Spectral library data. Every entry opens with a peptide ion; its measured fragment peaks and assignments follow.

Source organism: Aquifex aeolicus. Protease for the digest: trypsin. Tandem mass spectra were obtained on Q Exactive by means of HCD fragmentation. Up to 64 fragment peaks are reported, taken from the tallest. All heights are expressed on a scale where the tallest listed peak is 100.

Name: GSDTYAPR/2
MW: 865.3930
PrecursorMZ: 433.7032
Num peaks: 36
169.767 10
175.119 61 y1
197.129 15
200.140 12
207.112 31
208.953 59
210.950 83
212.947 17
215.139 16
217.082 25
242.077 13 b3-H2O
265.118 15
272.173 28 y2
304.162 13 y5++
322.917 21
328.180 49
343.209 38 y3
344.976 60
346.975 77
347.974 19
361.022 14
363.027 18
369.225 21
385.451 12
415.036 100
417.034 43
418.996 22
424.199 12
505.698 12
506.271 61 y4
518.293 21
594.050 11
598.363 15
607.324 36 y5
634.313 27
722.350 21 y6
Conf.: firm, 99%

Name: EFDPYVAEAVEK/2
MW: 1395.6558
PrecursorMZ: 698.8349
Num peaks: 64
157.133 19
175.119 5
185.092 4 int. DP-CO
185.128 35
186.087 12
199.108 5
201.087 5 int. AE
201.123 6
213.087 8 int. DP
227.103 6
231.113 58
233.128 47 int. PY-CO
235.144 5
240.134 6
249.123 59 a2
258.145 11 y2-H2O
259.108 47 b2-H2O
260.197 5
261.124 27 int. PY
263.103 7 int. FD
272.123 8 int. AEA
276.155 15 y2
277.118 11 b2
300.154 5 int. VAE
314.170 33
332.198 5
348.155 6
360.192 15 int. PYV
371.191 12 int. VAEA
374.135 25 b3-H2O
375.224 12 y3
376.150 15 int. DPY
413.239 6
431.231 6 int. PYVA
446.261 22 y4
471.187 24 b4-H2O
475.222 6
492.252 6
492.759 8
500.231 5
503.267 50 y9++
547.266 4
560.273 9 int. PYVAE
575.303 19 y5
606.255 8
606.336 5
631.307 18 int. PYVAEA
632.318 7
634.251 5 b5-H2O
644.324 36
646.340 85 y6
686.381 4
730.371 13
733.321 4 b6-H2O
745.407 65 y7
746.437 13
757.413 9
859.419 8
874.483 4
908.472 36 y8
983.504 47
1005.523 100 y9
1120.553 37 y10
1249.611 6 y11-H2O
Conf.: firm, 99%

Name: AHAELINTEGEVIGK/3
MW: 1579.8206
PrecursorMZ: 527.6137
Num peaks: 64
171.149 19
175.119 12
185.165 17
187.071 10
201.124 50
204.134 40 y2
209.104 32 b2
209.139 23
216.097 15
229.118 31
237.135 23
257.140 43
275.171 18
279.135 12
280.139 13 b3
280.166 12
285.135 57
287.136 10
292.164 15
314.134 11
315.673 9
317.218 24 y3
331.209 10
346.209 20
366.192 14 b7-H2O++
379.232 11
396.165 12
409.182 32 b4
414.177 9
416.287 13 y4
427.219 10
433.241 66
442.231 11
494.272 18 a5
519.297 10
522.267 86 b5
529.801 10
532.309 68
559.319 14
602.353 56 y6
605.285 14
621.360 13
630.339 92
631.374 45
635.351 37 b6
672.406 28
730.895 10
731.394 30 y7
744.462 11
749.396 13 b7
771.473 100
776.390 10
817.484 23
832.439 25 y8
833.412 31 b8-NH3
834.411 35
842.435 9
918.541 60
928.468 13 y9-H2O
929.465 13 y9-NH3
946.477 22 y9
947.493 33
1057.591 31
1058.592 63
Conf.: firm, 99%

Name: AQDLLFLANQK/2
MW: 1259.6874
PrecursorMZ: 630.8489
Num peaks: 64
159.091 28
173.128 26
175.119 75
182.128 20
183.076 41 b2-NH3
183.112 39
185.165 23
187.144 50
191.117 20
197.128 26
199.180 34
200.102 40 b2
200.139 100
201.124 47
215.140 43
221.092 20
221.128 23
228.134 45
229.117 34
232.140 42
233.129 45
234.145 19
244.164 30
258.144 20 y2-NH3
261.123 32
268.165 31
299.170 19
301.188 64
315.129 70 b3
374.210 19
389.215 31 y3
460.252 35 y4
514.302 26
573.336 30 y5
589.336 21
599.298 63
601.364 18
621.309 22
621.826 17
681.868 23
718.393 25
720.406 67 y6
725.494 25
730.386 86
745.421 34
753.366 20
757.425 24
823.445 20
828.461 36
833.474 30
864.422 18
892.483 25
910.528 19
961.493 21
962.483 19
975.528 22
1019.550 27
1031.538 26
1032.526 68
1033.515 34
1061.604 45 y9
1062.594 17
1081.506 17
1086.569 34
Conf.: firm, 99%